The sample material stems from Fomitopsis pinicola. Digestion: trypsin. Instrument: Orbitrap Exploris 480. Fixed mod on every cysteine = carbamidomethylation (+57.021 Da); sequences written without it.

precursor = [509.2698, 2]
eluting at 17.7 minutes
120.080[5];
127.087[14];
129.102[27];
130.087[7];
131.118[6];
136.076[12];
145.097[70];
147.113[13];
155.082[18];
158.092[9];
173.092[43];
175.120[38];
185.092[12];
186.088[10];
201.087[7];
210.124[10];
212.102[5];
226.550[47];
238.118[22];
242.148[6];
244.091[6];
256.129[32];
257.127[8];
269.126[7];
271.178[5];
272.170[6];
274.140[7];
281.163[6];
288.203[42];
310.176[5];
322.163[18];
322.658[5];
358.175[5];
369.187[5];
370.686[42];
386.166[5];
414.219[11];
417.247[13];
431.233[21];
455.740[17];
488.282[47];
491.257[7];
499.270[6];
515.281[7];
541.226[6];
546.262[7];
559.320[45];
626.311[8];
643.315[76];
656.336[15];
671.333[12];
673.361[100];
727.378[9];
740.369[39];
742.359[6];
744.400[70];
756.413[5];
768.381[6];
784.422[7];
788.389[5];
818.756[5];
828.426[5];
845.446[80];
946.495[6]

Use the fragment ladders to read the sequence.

Given a precursor m/z of 509.2698 and a charge of 2+, the neutral mass equals 1016.525 Da.

y ladder (C-terminus first), start = water + proton (19.018):
y1 175.120: +156.102 = R
y2 288.203: +113.083 = L/I
y3 417.247: +129.044 = E
y4 488.282: +71.035 = A
y5 559.320: +71.038 = A
y6 673.361: +114.041 = N
y7 744.400: +71.039 = A
y8 845.446: +101.046 = T
y9 946.495: +101.049 = T
Final y -> MH+: 71.04 = A

The b series is read from the N-terminus and starts from a proton (1.007):
b2 173.092: +172.085 = a gap consistent with A + T
b3 274.140: +101.048 = T

The peptide assignment is ATTANAAELR, for which the calculated mass is 1016.525 Da. These steps cannot tell L from I.

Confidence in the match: 0.99
Labelled peaks: 145.097 = a2+; 155.082 = b2-H2O+; 158.092 = y1-NH3+; 173.092 = b2+; 175.120 = y1+; 186.088 = AN internal; 201.087 = AE internal; 256.129 = b3-H2O+; 271.178 = y2-NH3+; 274.140 = b3+; 288.203 = y2+; 358.175 = TANA internal; 386.166 = NAAE internal; 414.219 = y8-H2O++; 417.247 = y3+; 488.282 = y4+; 559.320 = y5+; 656.336 = y6-NH3+; 673.361 = y6+; 727.378 = y7-NH3+; 744.400 = y7+; 828.426 = y8-NH3+; 845.446 = y8+; 946.495 = y9+